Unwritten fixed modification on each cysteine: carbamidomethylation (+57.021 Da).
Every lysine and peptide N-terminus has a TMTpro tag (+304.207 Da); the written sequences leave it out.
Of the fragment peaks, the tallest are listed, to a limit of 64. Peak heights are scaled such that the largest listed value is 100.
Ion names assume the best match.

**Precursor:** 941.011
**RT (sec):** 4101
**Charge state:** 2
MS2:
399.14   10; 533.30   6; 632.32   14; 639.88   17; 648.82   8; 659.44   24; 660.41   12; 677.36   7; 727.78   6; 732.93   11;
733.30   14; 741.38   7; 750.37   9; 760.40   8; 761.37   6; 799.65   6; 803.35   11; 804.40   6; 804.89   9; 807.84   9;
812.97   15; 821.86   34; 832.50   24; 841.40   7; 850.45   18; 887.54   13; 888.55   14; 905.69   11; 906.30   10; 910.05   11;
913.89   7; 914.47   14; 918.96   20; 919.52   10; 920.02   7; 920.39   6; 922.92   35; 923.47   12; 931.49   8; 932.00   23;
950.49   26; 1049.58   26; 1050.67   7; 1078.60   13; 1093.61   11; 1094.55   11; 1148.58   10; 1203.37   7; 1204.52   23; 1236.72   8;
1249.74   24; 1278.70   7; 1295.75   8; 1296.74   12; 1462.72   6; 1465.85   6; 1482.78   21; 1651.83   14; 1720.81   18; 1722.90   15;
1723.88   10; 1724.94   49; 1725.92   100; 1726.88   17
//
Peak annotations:
  803.35 y9
  950.49 y10 +F
  1049.58 y11 +V
  1148.58 y12 +V
  1249.74 y13 +T
  1462.72 y16 +GGV
  760.40 y17²⁺ +G
  533.30 b4
  632.32 b5 +V
  733.30 b6 +T
  832.50 b7 +V
  931.49 b8 +V
  1078.60 b9 +F
  1236.72 b11 +GT
  1465.85 b14 +ATG
  399.14 y4-NH3
  932.00 precursor-H2O²⁺
Candidates:
1. GGGGVTVVFGTATGPGSR (confident, 99%)
Chemical formula: C75[13C]7H134N22[15N]2O26; Neutral mass: 1880.007 Da

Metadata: Sampled organism(s): Streptomyces formicae. Sample conditions: material: whole-cell biomass; medium: SFM agar; time: 5 days growth. Proteins were subjected to digestion with trypsin. The instrument in this experiment was Orbitrap Eclipse; ions were fragmented by CID. Low-resolution MS/MS; allow 0.5 m/z on fragment masses.